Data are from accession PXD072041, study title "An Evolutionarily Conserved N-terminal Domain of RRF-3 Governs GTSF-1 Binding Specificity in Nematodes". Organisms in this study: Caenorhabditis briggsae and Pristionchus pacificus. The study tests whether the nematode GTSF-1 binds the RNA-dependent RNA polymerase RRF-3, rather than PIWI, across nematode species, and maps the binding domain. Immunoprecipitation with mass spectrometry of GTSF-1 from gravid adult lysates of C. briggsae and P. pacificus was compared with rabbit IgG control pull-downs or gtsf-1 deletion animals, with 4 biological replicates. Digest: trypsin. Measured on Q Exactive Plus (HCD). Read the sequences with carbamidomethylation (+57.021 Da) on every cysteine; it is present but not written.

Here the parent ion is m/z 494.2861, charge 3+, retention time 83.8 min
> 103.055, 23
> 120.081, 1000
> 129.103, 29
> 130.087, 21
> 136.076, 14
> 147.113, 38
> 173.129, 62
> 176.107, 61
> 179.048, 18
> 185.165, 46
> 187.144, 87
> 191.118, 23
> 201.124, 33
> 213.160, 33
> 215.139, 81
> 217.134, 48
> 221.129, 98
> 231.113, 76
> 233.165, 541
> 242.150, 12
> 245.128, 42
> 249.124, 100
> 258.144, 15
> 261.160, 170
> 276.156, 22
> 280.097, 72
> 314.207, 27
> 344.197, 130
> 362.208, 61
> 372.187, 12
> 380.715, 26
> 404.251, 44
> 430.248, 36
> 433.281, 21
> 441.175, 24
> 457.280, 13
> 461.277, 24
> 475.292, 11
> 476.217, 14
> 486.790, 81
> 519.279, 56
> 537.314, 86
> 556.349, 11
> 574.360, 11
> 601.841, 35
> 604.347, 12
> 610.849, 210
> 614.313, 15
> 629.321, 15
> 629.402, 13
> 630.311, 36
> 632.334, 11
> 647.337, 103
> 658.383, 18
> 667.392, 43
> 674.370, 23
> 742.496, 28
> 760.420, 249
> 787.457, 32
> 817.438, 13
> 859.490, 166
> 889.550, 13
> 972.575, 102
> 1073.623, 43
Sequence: FLFTLVIQDKEK
Probability: 99%
Modifications: none; Error: +1.9 ppm; Observed mass: 1479.836 Da
Fragment annotation:
147.113  y1
276.156  y2
404.251  y3
519.279  y4
647.337  y5
760.420  y6
380.715  y6²⁺
859.490  y7
430.248  y7²⁺
972.575  y8
486.790  y8²⁺
1073.623  y9
537.314  y9²⁺
610.849  y10²⁺
667.392  y11²⁺
261.160  b2
129.103  y1-H2O
130.087  y1-NH3
258.144  y2-H2O
629.321  y5-H2O
630.311  y5-NH3
601.841  y10-H2O²⁺
658.383  y11-H2O²⁺
604.347  b5-H2O
233.165  a2
185.165  int. LV-CO
187.144  int. TL-CO
213.160  int. LV
215.139  int. TL
221.129  int. FT-CO
231.113  int. FT-H2O
242.150  int. IQ
249.124  int. FT
314.207  int. TLV
344.197  int. LFT-H2O
362.208  int. LFT
372.187  int. QDK
461.277  int. FTLV
475.292  int. LFTL
120.081  immonium F